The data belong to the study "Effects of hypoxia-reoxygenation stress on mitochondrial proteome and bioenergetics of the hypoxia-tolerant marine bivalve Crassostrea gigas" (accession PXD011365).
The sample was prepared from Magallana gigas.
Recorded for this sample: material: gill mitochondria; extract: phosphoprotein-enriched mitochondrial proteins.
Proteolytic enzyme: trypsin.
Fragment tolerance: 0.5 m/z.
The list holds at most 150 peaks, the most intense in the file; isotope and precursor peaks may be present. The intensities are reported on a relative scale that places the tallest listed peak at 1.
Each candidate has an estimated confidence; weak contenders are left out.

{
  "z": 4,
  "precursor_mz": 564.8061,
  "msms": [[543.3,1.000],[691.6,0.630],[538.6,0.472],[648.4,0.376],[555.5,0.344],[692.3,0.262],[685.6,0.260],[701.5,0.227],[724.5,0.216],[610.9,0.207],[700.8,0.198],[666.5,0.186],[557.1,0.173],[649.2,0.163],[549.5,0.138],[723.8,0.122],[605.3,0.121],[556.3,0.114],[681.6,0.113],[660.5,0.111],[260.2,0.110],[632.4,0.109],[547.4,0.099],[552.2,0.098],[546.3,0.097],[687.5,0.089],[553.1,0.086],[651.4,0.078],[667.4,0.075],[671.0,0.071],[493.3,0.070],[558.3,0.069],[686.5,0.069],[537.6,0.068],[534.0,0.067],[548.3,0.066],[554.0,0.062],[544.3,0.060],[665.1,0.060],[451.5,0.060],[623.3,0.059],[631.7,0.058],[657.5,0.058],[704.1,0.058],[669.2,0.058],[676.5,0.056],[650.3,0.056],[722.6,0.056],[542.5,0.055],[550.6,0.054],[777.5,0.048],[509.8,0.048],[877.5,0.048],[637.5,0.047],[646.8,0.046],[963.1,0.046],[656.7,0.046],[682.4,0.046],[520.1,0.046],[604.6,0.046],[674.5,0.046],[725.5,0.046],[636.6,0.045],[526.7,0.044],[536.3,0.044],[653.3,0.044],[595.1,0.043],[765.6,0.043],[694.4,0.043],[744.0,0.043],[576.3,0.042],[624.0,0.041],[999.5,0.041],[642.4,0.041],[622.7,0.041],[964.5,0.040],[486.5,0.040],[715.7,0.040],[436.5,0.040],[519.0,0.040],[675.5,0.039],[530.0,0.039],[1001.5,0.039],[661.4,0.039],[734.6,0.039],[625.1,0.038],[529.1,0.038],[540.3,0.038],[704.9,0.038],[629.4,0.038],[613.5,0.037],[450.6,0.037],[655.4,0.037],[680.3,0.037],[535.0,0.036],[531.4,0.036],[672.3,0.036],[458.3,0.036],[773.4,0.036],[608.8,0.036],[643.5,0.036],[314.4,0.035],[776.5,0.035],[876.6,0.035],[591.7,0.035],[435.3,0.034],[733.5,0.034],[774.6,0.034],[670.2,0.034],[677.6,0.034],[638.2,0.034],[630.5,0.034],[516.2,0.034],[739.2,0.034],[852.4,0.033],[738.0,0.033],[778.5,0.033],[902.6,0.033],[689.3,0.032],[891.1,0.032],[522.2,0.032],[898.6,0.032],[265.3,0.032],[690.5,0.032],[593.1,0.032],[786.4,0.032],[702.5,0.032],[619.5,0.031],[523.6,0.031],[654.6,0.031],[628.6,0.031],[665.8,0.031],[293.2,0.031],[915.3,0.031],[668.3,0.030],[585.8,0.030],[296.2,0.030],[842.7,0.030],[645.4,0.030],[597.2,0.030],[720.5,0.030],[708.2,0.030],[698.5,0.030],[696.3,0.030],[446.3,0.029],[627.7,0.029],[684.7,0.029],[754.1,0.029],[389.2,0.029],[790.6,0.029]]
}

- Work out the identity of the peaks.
  y2+ at 260.2 | b5+ at 555.5 | y15+++ at 610.9 | y16+++ at 648.4 | b11++ at 649.2 | b17+++ at 666.5 | y11++ at 687.5 | y17+++ at 691.6 | y18+++ at 723.8

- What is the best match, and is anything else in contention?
  SPELQTNLEKREEILSELK
Estimated probability: 95%